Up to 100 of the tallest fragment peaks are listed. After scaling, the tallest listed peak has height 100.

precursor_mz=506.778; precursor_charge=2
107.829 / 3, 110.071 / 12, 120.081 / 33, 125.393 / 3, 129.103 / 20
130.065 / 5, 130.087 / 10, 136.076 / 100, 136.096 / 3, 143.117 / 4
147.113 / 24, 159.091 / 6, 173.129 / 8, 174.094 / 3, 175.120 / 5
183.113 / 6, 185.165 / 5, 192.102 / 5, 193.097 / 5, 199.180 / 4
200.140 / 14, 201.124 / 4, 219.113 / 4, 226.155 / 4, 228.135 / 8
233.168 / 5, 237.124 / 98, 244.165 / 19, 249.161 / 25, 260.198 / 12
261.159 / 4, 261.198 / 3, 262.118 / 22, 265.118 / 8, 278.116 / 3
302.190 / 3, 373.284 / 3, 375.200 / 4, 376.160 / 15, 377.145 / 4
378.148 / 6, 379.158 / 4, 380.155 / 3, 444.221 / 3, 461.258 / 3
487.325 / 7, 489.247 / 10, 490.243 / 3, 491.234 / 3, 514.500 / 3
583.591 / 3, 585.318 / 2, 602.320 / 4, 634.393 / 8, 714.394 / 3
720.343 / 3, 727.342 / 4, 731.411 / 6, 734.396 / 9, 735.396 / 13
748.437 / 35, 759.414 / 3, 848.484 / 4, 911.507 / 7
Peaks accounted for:
- y1, 147.113
- y2, 260.198
- y3, 373.284
- y4, 487.325
- y4^2, 244.165
- y5, 634.393
- y6, 748.437
- y7, 911.507
- b2, 265.118
- b3, 379.158
- y1-H2O, 129.103
- y1-NH3, 130.087
- y6-NH3, 731.411
- a2, 237.124
- int. NI-CO, 200.140
- int. NI, 228.135
- int. NF, 262.118
- int. YN, 278.116
- int. NFN, 376.160
- int. NFNI, 489.247
- Imm-F, 120.081
- Imm-Y, 136.076
Match: TYNFNILK (99%)
Mods: none
Molecular formula: C48H73N11O13
Monoisotopic mass: 1011.5389 Da
Matched intensity: 69%
Precursor neutral mass: 1011.541 Da

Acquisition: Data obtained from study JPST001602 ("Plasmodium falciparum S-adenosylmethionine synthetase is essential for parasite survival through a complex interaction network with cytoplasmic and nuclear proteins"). Sample details: organism: Plasmodium falciparum; strain: NF54; extract: streptavidin pull-down of biotinylated proteins; method: nanoLC-MS/MS Orbitrap Exploris 480 DDA positive mode. For digestion, trypsin was used. Fragmented by HCD.